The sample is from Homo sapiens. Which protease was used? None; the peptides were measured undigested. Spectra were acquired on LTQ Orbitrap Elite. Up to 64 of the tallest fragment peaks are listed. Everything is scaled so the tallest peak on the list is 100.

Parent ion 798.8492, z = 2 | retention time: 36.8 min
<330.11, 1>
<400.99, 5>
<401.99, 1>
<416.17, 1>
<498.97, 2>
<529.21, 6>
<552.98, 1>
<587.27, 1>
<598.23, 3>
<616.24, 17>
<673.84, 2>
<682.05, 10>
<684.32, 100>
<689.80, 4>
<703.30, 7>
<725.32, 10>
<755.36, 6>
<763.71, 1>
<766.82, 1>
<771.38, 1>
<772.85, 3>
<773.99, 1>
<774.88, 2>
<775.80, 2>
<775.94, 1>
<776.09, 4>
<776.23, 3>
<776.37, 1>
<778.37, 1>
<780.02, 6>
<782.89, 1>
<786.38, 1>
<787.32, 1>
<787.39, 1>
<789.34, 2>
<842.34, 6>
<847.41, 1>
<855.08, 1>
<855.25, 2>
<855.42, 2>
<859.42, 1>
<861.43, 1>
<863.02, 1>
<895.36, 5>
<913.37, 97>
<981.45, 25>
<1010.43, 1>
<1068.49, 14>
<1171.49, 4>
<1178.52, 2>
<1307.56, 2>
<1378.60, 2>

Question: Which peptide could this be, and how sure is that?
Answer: AQPECSPEAPPAEAAE
Est. probability: 0.99
Competing matches: none

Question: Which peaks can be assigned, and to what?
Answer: 330.11: int. PEC, 529.21: b(5), 587.27: y(6), 598.23: b(6)-H2O, 616.24: b(6), 684.32: y(7), 755.36: y(8), 842.34: b(8), 895.36: b(9)-H2O, 913.37: b(9), 981.45: y(10), 1010.43: b(10), 1068.49: y(11), 1171.49: y(12), 1178.52: b(12), 1307.56: b(13), 1378.60: b(14)

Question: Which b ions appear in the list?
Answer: b5, b6, b8, b9, b10, b12, b13 and b14.

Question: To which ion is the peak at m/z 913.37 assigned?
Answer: The peak at m/z 913.37 belongs to b(9), i.e. the first 9 residues (AQPECSPEA), charge 1+.

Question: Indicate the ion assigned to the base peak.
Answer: The peak at m/z 684.32 comes from y(7), that is, the last 7 residues (PPAEAAE), charge 1+.

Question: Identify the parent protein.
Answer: Myristoylated alanine-rich C-kinase substrate (MARCKS, P29966), residues 317 to 332.